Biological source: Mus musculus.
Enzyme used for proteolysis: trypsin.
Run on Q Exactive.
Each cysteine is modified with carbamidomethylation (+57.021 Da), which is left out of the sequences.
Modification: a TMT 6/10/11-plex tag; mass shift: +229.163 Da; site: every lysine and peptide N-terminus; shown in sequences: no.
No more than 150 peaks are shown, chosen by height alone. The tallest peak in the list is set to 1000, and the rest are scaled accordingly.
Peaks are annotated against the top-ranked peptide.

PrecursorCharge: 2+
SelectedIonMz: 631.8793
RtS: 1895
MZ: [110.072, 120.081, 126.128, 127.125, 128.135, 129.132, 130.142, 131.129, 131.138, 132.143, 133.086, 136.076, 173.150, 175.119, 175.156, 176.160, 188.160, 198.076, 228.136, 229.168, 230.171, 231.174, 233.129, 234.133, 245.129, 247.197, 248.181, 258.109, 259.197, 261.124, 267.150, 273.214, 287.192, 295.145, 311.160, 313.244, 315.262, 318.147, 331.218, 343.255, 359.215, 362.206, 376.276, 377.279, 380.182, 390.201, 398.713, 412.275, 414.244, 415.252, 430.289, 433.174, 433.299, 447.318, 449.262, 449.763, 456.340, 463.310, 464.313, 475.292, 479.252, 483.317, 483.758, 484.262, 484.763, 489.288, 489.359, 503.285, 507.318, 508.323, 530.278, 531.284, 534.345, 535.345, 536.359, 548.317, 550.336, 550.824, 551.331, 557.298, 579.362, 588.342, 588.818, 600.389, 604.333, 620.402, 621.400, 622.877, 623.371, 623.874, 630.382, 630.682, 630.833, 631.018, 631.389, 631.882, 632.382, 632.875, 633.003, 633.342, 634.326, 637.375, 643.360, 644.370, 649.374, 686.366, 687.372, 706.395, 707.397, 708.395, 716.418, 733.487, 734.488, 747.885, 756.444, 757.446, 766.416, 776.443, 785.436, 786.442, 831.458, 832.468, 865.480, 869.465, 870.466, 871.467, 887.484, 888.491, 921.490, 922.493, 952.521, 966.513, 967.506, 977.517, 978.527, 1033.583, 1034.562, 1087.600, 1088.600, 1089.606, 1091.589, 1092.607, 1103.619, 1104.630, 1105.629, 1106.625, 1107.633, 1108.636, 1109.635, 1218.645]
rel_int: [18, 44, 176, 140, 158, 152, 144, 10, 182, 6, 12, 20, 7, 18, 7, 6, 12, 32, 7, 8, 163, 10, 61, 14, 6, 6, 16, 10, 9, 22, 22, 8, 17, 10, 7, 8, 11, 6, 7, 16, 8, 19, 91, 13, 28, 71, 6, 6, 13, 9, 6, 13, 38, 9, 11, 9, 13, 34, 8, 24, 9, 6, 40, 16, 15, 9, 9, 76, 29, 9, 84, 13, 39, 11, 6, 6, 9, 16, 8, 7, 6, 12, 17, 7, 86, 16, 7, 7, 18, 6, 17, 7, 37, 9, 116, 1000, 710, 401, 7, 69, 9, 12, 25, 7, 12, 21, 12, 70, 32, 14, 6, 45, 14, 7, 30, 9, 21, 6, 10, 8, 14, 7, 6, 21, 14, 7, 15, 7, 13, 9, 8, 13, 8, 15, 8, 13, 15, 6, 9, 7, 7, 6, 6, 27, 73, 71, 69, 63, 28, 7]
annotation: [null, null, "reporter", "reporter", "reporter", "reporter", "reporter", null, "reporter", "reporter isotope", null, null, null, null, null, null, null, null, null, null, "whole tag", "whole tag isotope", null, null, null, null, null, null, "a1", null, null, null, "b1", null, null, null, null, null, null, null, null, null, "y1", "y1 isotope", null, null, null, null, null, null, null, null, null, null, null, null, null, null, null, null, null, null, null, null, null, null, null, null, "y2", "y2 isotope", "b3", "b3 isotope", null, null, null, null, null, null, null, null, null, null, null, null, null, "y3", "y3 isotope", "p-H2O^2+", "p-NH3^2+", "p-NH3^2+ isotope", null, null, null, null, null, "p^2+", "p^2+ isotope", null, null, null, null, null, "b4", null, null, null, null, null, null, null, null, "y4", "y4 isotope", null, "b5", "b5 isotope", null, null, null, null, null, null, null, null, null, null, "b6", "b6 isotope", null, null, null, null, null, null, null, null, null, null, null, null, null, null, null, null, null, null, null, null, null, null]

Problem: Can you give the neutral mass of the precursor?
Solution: The calculation (m/z − 1.00728) × 2 returns 1261.744 Da.

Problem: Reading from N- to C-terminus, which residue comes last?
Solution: Lysine, i.e. K.

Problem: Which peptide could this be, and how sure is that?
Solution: GQDLIMK (confidence 98%)

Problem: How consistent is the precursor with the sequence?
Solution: Theory gives m/z 631.8808; the error is then -2.3 ppm.